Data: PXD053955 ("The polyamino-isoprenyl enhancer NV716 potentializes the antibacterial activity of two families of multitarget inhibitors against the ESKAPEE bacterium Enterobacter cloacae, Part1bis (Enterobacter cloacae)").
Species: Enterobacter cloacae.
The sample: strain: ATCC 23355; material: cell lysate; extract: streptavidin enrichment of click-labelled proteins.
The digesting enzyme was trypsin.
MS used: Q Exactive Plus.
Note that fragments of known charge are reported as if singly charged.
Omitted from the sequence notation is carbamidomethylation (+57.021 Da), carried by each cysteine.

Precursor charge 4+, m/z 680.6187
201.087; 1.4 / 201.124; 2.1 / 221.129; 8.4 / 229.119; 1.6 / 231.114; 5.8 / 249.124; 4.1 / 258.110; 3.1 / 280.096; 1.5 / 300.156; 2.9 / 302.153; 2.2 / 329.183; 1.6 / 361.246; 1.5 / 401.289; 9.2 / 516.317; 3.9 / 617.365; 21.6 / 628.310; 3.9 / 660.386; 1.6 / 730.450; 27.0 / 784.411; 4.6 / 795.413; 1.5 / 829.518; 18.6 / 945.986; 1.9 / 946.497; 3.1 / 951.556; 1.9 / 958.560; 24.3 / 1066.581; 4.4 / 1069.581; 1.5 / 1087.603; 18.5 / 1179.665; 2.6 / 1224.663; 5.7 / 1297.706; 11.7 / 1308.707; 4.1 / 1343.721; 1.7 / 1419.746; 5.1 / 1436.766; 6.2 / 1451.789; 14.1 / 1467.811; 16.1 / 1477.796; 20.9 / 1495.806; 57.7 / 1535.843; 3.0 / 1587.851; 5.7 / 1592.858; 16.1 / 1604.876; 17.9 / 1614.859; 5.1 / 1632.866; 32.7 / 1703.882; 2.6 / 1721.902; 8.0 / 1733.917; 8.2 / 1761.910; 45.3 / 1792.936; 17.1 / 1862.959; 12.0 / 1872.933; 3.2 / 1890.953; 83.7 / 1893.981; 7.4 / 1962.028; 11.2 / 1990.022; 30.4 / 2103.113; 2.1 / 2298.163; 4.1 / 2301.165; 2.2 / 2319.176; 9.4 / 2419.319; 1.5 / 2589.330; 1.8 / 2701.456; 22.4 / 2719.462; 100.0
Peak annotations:
201.124,EV-CO internal
229.119,EV internal
300.156,b3
401.289,y3
516.317,y4
617.365,y5
628.310,b6
730.450,y6
784.411,b7
829.518,y7
945.986,b17^2+
946.497,b17^2+ 13C
958.560,y8
1087.603,y9
1224.663,y10
1297.706,b12
1467.811,a14
1477.796,b14-H2O
1495.806,b14
1592.858,y14
1604.876,a15
1614.859,b15-H2O
1632.866,b15
1733.917,a16
1761.910,b16
1862.959,a17
1872.933,b17-H2O
1890.953,b17
1962.028,a18
1990.022,b18
2103.113,b19
2301.165,b21-H2O
2319.176,b21
2589.330,y23-NH3
2719.462,prec
Proposed sequence: IADRGDRPFVLGPTHEEVITDLIR
P(correct): 99%
Alternatives: none
Molecular formula: C120H195N35O37; Calculated monoisotopic mass: 2718.4453 Da; Mass error: +0.1 ppm; Matched intensity: 81%; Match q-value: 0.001; Protein match: Proline--tRNA ligase (proS, A0ABD0BY45); Organism: Enterobacter cloacae; Order not shown by the fragments: I1-D3, R4-D6, P8-V10, L11-G12, P13-T14, L22-R24